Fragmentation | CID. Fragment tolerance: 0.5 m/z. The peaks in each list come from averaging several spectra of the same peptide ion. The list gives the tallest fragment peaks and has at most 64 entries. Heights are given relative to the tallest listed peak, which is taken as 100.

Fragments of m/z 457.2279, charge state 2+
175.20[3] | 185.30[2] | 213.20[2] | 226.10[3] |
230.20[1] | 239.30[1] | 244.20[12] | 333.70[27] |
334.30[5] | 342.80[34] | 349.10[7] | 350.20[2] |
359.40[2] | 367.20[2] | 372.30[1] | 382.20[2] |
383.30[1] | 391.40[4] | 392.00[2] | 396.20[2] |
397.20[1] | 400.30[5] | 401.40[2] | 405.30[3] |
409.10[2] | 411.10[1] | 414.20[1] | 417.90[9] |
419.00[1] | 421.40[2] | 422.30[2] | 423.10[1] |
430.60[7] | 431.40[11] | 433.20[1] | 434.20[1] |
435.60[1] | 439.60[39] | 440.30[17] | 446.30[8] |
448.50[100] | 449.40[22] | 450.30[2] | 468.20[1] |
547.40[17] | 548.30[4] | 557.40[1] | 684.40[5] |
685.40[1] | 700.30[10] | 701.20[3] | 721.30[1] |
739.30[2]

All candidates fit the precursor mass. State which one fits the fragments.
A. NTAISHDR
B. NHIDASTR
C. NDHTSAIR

Answer: C
Ion types: b and y; matched: 3 for A, 4 for B and 11 for C.

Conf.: confident
Matched peaks: {"175.20": "y1 +R", "446.30": "y4 +SAI", "547.40": "y5 +T", "684.40": "y6 +H", "342.80": "y6²⁺", "400.30": "y7²⁺ +D", "367.20": "b3 +NDH", "333.70": "y6-H2O²⁺", "391.40": "y7-H2O²⁺", "349.10": "b3-H2O", "440.30": "a4", "448.50": "p-H2O²⁺", "548.30": "y5 M+1", "685.40": "y6 M+1"}